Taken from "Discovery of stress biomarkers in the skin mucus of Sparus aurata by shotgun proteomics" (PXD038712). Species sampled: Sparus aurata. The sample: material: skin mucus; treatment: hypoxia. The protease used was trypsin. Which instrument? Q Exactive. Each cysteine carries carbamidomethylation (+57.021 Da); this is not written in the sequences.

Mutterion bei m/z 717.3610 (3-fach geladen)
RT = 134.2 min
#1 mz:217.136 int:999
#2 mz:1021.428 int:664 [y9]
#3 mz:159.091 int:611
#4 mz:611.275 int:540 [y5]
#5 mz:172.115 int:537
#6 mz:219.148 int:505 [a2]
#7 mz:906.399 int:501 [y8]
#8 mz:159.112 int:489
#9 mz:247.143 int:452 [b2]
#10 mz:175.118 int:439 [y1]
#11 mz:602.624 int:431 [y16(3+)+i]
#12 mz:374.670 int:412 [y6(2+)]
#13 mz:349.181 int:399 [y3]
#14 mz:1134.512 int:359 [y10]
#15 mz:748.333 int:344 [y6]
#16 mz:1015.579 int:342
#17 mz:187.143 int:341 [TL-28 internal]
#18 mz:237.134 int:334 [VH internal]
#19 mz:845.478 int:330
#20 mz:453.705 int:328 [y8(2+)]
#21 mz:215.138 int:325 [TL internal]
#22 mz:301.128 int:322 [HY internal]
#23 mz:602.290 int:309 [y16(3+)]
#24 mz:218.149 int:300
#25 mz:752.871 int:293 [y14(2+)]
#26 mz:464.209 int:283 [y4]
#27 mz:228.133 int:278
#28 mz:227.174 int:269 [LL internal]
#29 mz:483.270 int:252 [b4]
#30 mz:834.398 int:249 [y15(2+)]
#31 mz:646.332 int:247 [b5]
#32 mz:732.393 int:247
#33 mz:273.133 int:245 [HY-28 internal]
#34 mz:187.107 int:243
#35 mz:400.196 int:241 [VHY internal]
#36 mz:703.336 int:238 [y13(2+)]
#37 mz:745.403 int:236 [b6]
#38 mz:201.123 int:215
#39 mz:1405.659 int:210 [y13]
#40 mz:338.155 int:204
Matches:
1) VFVHYVGTLLDGTHFDSSR [99%]
PTMs: none
Monoisotopic mass: 2149.0593 Da
Error: +0.9 ppm
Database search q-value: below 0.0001
From protein: peptidylprolyl isomerase (FKBP4, A0A671VNT5)
Residues: 49-67
Protein's organism: Sparus aurata